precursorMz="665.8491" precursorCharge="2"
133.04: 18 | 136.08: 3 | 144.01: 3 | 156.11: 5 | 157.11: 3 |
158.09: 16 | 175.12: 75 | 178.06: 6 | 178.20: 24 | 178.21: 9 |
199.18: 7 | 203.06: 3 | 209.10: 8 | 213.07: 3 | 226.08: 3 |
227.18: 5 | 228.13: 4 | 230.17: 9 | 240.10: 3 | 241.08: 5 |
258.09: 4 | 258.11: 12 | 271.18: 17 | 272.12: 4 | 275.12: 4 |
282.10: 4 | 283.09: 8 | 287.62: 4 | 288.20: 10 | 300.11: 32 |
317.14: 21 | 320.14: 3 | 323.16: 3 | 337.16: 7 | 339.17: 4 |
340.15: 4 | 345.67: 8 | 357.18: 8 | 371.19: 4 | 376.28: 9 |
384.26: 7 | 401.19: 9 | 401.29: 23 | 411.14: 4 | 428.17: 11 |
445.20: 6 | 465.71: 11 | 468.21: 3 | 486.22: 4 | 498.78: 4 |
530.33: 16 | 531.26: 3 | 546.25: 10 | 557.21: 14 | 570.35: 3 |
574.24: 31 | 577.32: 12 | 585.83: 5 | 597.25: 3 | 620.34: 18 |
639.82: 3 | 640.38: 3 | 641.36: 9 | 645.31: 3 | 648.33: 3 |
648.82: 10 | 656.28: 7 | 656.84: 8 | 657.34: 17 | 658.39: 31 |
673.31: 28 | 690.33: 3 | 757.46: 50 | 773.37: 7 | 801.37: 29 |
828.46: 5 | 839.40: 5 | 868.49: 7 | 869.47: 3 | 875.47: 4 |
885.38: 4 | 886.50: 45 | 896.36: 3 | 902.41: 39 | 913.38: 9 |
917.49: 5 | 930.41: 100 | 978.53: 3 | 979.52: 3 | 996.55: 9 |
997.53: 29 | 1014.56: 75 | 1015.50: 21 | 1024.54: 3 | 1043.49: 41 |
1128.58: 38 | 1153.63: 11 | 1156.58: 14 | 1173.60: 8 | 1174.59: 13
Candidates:
* C[+57.0215]RQEVQELLR (0.99)
Formula: C54H95N19O18S
Theoretical neutral mass: 1329.6823 Da
Precursor mass error: +1.0 ppm
Share of listed intensity explained: 81%
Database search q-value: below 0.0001
Neutral mass: 1329.684 Da
Residues whose order the peaks leave open: none
Annotated peaks: 133.04 a1, 157.11 y1-H2O, 158.09 y1-NH3, 175.12 y1, 199.18 internal LL-CO, 227.18 internal LL, 228.13 internal VQ, 240.10 internal QE-H2O, 258.11 internal QE, 271.18 y2-NH3, 288.20 y2, 300.11 b2-NH3, 317.14 b2, 337.16 b5(2+), 339.17 internal QEV-H2O, 357.18 internal QEV, 371.19 internal QEL, 384.26 y3-NH3, 401.19 b6(2+), 401.29 y3, 428.17 b3-NH3, 445.20 b3, 465.71 b7(2+), 486.22 internal EVQE, 498.78 y8-H2O(2+), 530.33 y4, 546.25 a4, 557.21 b4-NH3, 574.24 b4, 577.32 y9-NH3(2+), 585.83 y9(2+), 640.38 y5-H2O, 641.36 y5-NH3, 645.31 a5, 656.28 b5-NH3, 656.84 parent-H2O(2+), 657.34 parent-NH3(2+), 658.39 y5, 673.31 b5, 757.46 y6, 773.37 a6, 801.37 b6, 868.49 y7-H2O, 869.47 y7-NH3, 886.50 y7, 902.41 a7, 913.38 b7-NH3, 930.41 b7, 996.55 y8-H2O, 997.53 y8-NH3, 1014.56 y8, 1015.50 a8, 1043.49 b8, 1128.58 a9, 1153.63 y9-NH3, 1156.58 b9

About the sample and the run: Source species: Mus musculus. Sample details: run type: fraction series; material: liver; genotype: Hlcs floxed; time: 24 h fasted; tmt mix: eGFP-injected control and iCre-injected Hlcs liver knockout; fraction: 16. Peptides were generated by digestion with trypsin. Instrument: Orbitrap Fusion Lumos (fragmentation by HCD).